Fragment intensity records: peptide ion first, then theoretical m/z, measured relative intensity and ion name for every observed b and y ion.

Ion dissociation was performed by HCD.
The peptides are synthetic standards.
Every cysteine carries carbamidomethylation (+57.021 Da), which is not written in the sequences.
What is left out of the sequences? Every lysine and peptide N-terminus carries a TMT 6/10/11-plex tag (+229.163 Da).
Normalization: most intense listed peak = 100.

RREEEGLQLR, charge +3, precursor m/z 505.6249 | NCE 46
175.119; 100 [y1] | 271.690; 15 [b2(2+)] | 288.203; 12 [y2] | 358.208; 6 [y6(2+)] | 386.271; 8 [b1] | 400.732; 6 [b4(2+)] | 416.262; 17 [y3] | 493.764; 35 [b6(2+)]
529.346; 6 [y4] | 550.307; 19 [b7(2+)] | 586.367; 29 [y5] | 614.336; 11 [b8(2+)] | 670.878; 5 [b9(2+)] | 715.410; 12 [y6] | 844.452; 10 [y7] | 973.495; 9 [y8]

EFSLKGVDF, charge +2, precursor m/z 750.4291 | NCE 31
166.086; 2 [y1] | 359.213; 14 [b1] | 506.281; 7 [b2] | 532.331; 13 [b5(2+)] | 560.842; 10 [b6(2+)] | 593.313; 7 [b3] | 610.376; 20 [b7(2+)] | 667.890; 100 [b8(2+)]
706.397; 7 [b4] | 794.461; 7 [y5] | 907.545; 6 [y6] | 994.577; 7 [y7] | 1063.655; 3 [b5] | 1141.646; 10 [y8] | 1219.745; 1 [b7]

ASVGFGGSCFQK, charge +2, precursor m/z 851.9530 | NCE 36
301.207; 30 [b1] | 376.276; 100 [y1] | 388.239; 48 [b2] | 487.308; 39 [b3] | 504.334; 12 [y2] | 544.329; 26 [b4] | 651.403; 18 [y3] | 691.398; 28 [b5]
748.419; 7 [b6] | 805.441; 6 [b7] | 811.433; 11 [y4] | 892.473; 5 [b8] | 955.487; 7 [y6] | 1012.508; 29 [y7] | 1052.503; 14 [b9] | 1199.572; 7 [b10]
1216.598; 39 [y9] | 1327.630; 14 [b11] | 1402.699; 14 [y11]